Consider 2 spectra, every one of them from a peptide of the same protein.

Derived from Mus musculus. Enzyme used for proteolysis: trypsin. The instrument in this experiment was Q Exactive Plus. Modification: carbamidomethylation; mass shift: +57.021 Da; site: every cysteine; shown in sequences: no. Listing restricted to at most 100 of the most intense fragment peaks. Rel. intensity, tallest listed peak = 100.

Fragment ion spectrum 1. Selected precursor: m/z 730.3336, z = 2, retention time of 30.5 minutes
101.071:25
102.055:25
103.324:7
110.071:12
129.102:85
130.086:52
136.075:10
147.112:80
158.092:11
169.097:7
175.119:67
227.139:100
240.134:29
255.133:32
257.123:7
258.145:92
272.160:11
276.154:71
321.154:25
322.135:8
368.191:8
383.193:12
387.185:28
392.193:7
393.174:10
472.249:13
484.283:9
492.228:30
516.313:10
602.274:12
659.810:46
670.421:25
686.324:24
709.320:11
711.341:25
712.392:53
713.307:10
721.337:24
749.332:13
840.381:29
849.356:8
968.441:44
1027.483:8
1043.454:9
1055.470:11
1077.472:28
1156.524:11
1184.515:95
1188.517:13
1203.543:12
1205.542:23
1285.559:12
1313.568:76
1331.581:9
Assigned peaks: y1 at 147.112, y2 at 276.154, y4 at 492.228, y6 at 749.332, y9 at 1077.472, y10 at 1205.542, y11^2+ at 659.810, b2 at 255.133, b3 at 383.193, b6 at 711.341, b7 at 840.381, b8 at 968.441, b9 at 1055.470, b10 at 1184.515, b11 at 1313.568, y1-18 at 129.102, y1-17 at 130.086, y2-18 at 258.145, y3-18 at 387.185, y5-18 at 602.274, y10-17 at 1188.517, a2 at 227.139, a9 at 1027.483, a10 at 1156.524, a11 at 1285.559, parent-18^2+ at 721.337, imm Q at 101.071, imm E at 102.055
Proposed sequence: [+26.0157]-DLQGRDEQSEEK
Confidence in the match: highly likely, 90%
Could also be: none in contention

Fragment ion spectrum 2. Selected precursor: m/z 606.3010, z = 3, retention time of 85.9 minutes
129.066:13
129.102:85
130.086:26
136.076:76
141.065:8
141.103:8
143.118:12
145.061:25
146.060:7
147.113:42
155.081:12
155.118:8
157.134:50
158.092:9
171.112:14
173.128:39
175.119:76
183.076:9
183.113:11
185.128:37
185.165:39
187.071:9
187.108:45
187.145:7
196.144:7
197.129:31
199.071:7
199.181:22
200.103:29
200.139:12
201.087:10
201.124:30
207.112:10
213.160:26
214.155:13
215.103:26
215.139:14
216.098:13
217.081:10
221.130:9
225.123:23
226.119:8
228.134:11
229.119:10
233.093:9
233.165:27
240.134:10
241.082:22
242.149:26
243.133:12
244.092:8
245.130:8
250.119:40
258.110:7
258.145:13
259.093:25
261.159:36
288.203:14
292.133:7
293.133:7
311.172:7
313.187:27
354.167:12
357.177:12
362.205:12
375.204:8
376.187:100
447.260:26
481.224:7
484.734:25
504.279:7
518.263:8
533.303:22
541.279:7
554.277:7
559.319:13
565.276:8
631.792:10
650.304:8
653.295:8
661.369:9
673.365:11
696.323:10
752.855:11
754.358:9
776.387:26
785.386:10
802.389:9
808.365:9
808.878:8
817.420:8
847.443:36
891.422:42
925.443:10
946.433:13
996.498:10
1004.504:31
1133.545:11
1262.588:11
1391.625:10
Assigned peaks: y1 at 175.119, y4 at 533.303, y6 at 776.387, y7 at 891.422, y8 at 1004.504, y9 at 1133.545, y10 at 1262.588, y10^2+ at 631.792, y11 at 1391.625, y11^2+ at 696.323, y12^2+ at 752.855, b2 at 185.128, b3 at 313.187, y1-17 at 158.092, y13-17^2+ at 808.365, a2 at 157.134
Proposed sequence: IAQLEEQ[+0.9840]LDNETKER
Confidence in the match: almost certain, 99%
Could also be: none in contention

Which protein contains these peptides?
Myosin-9 (Myh9, Q8VDD5).